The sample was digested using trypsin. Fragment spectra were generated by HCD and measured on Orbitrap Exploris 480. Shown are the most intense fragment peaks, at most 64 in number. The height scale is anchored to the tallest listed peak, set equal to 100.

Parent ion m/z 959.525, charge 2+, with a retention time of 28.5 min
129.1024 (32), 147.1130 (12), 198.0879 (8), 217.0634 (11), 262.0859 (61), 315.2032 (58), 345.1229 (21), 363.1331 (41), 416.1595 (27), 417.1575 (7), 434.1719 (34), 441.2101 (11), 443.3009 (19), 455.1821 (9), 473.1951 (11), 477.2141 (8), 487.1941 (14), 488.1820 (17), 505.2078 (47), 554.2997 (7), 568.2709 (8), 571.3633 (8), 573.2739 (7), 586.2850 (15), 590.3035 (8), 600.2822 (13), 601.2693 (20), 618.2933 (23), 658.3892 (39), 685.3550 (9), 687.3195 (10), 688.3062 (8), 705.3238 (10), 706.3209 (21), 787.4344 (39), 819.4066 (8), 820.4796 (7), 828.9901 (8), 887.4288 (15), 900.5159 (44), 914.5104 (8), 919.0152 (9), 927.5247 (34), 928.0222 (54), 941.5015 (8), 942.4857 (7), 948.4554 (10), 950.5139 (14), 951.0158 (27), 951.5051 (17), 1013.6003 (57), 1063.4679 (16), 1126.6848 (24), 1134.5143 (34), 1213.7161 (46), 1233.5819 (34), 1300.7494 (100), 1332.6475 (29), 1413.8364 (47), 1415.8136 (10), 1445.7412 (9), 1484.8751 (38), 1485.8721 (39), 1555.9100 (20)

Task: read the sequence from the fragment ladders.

Precursor m/z 959.525 at 2+ works out to 1917.035 Da neutral mass.

y series | from C-terminus | start H2O + H+ (19.018):
y1 147.1130: +128.0952 = K
y3 315.2032: +168.0902 = a gap, perhaps A + P
y4 443.3009: +128.0977 = K
y6 658.3892: +215.0883 = a gap, perhaps N + T, or Q + S
y7 787.4344: +129.0452 = E
y8 900.5159: +113.0815 = L/I
y9 1013.6003: +113.0844 = L/I
y10 1126.6848: +113.0845 = L/I
y11 1213.7161: +87.0313 = S
y12 1300.7494: +87.0333 = S
y13 1413.8364: +113.0870 = L/I
y14 1484.8751: +71.0387 = A
y15 1555.9100: +71.0349 = A
Step from the last y ion to MH+: 362.13 = a stretch of undetermined residues

b ladder from the N-terminus, baseline proton = 1.007:
b2 262.0859: +261.0786 = a gap, perhaps M(+15.99) + N
b3 363.1331: +101.0472 = T
b4 434.1719: +71.0388 = A
b5 505.2078: +71.0359 = A
b6 618.2933: +113.0855 = L/I
b7 705.3238: +87.0305 = S

Partial sequence: {261.0786}TAALSSLLLE{215.0883}K{168.0902}K. Mass does not tell L from I, so L stands for either.

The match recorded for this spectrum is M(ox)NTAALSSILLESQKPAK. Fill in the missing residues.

Gap 261.0786 -> M(ox)N (261.078)
Gap 215.0883 -> SQ (215.091)
Gap 168.0902 -> PA (168.090)
Calculated mass 1917.024 Da; observed 1917.035 Da.

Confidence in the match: 0.99
Annotated peaks: 129.10: y1-H2O, 147.11: y1, 198.09: b2-CH4SO, 262.09: b2, 315.20: y3, 345.12: b3-H2O, 363.13: b3, 416.16: b4-H2O, 434.17: b4, 441.21: b5-CH4SO, 443.30: y4, 477.21: a5, 487.19: b5-H2O, 488.18: b5-NH3, 505.21: b5, 600.28: b6-H2O, 601.27: b6-NH3, 618.29: b6, 658.39: y6, 687.32: b7-H2O, 705.32: b7, 787.43: y7, 887.43: b9-H2O, 900.52: y8, 927.52: p-CH4SO^2+, 928.02: p-CH4SO^2+ iso1, 950.51: p-H2O^2+, 951.02: p-NH3^2+, 1013.60: y9, 1126.68: y10, 1213.72: y11, 1300.75: y12, 1413.84: y13, 1484.88: y14, 1485.87: y14 iso1, 1555.91: y15
Further peaks fit a co-eluting peptide: TADGQIVVADEISPDTMR (2+, m/z 959.47): 586.29: b6, 685.36: b7, 706.32: y6, 819.41: y7, 1063.47: y9, 1134.51: y10, 1233.58: y11, 1332.65: y12, 1445.74: y13